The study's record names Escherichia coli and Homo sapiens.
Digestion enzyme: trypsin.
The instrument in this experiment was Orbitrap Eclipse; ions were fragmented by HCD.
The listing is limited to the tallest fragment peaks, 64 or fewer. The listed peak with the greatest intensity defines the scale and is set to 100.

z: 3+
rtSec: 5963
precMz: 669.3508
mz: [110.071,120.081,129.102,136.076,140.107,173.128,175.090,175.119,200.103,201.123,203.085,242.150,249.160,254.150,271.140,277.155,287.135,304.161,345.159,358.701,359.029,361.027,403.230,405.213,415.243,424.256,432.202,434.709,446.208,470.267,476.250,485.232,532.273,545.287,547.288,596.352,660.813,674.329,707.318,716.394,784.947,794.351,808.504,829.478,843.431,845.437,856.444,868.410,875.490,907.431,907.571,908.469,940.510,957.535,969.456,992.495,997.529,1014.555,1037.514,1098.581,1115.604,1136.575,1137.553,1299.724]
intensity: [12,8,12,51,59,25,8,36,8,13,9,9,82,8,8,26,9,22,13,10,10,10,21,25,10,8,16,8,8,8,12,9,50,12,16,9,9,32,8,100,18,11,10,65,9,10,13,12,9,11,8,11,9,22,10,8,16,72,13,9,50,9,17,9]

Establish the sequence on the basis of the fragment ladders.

The precursor m/z of 669.3508 at charge 3+ translates to a neutral mass of 2005.031 Da.

y series, C-terminal end first, starting from the mass of water plus a proton (19.018):
y1 175.119: +156.101 = R
y2 304.161: +129.042 = E
y3 403.230: +99.069 = V
y4 532.273: +129.043 = E
y(n) 716.394: +184.121 = a gap, perhaps A + L/I
y(n) 829.478: +113.084 = L/I
y(n) 957.535: +128.057 = Q
y(n) 1014.555: +57.020 = G
y(n) 1115.604: +101.049 = T
y(n) 1299.724: +184.120 = a gap, perhaps A + L/I
Taking the last y ion from MH+ leaves 706.31 = a gap of unknown composition

b fragments, read from the N-terminus, starting with one proton (1.007):
b2 277.155: +276.148 = a gap, perhaps L/I + Y
b3 405.213: +128.058 = Q
b4 476.250: +71.037 = A
b5 547.288: +71.038 = A
b6 707.318: +160.030 = C(+57.02)
b(n) 992.495: +285.177 = a gap of unknown composition

What the steps support is [276.148]QAAC[+57.0215][184.120]TGQL[184.121]EVER; they leave the rest open. Read L as L or I.

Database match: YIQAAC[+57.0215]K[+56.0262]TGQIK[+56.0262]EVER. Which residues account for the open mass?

YI accounts for the 276.148 gap (calc. 276.147).
K[+56.0262] accounts for the 184.120 gap (calc. 184.121).
K[+56.0262] accounts for the 184.121 gap (calc. 184.121).
Calculated mass 2005.030 Da; observed 2005.031 Da.

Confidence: 90%
Peak labels:
716.394  y5
249.160  a2
1014.555  y8
829.478  y6
136.076  immonium Y
1115.604  y9
532.273  y4
175.119  y1
277.155  b2
405.213  b3
957.535  y7
304.161  y2
403.230  y3
997.529  y8-NH3
547.288  b5
856.444  y14-H2O++
345.159  int(C[+57.0215]K[+56.0262])
476.250  b4
358.701  y5++
415.243  y6++
940.510  y7-NH3
287.135  y2-NH3
1098.581  y9-NH3
1299.724  y10
242.150  int(IQ)
843.431  b14-NH3++
271.140  int(QAA)
200.103  int(QA)
446.208  int(C[+57.0215]K[+56.0262]T)
470.267  y7-H2O++
992.495  b8
707.318  b6